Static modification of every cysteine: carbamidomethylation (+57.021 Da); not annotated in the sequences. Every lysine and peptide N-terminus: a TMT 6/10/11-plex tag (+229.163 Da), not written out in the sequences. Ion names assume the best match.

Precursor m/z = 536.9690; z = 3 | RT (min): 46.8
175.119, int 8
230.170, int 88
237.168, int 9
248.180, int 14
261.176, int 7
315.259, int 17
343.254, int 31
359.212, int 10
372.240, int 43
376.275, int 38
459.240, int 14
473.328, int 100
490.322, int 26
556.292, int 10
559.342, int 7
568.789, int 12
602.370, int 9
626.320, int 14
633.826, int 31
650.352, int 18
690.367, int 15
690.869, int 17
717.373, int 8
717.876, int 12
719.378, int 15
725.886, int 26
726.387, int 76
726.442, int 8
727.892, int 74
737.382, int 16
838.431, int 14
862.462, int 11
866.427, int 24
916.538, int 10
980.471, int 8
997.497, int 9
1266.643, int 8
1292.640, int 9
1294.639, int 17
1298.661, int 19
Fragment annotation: y1+ (376.275) | y2+ (473.328) | y2++ (237.168) | y4++ (372.240) | y8+ (1266.643) | y8++ (633.826) | b1+ (343.254) | b2+ (490.322) | b3+ (650.352) | b4+ (737.382) | b5+ (866.427) | b6+ (980.471) | b7++ (568.789) | y4-NH3+ (726.442) | b4-H2O+ (719.378) | a1+ (315.259) | a5+ (838.431) | tag ion (230.170)
Leading candidate: LFCSENRPK
Posterior probability: 0.99
PTMs: only the fixed ones | Formula: C65[13C]8H119N17[15N]2O19S | Monoisotopic mass: 1607.8859 Da | Error: -0.5 ppm | Intensity explained: 56% | Bonds covered: 8 of 8 | Source protein: High mobility group protein B2 (Hmgb2, P30681) | Neutral mass: 1607.885 Da | Order taken from the database: none

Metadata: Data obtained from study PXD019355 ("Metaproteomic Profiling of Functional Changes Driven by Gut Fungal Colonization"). Source organism: Mus musculus. Sample details: material: jejunal tissue. Proteins were subjected to digestion with trypsin. For these measurements the instrument was Orbitrap Fusion Lumos and fragmentation was done by HCD.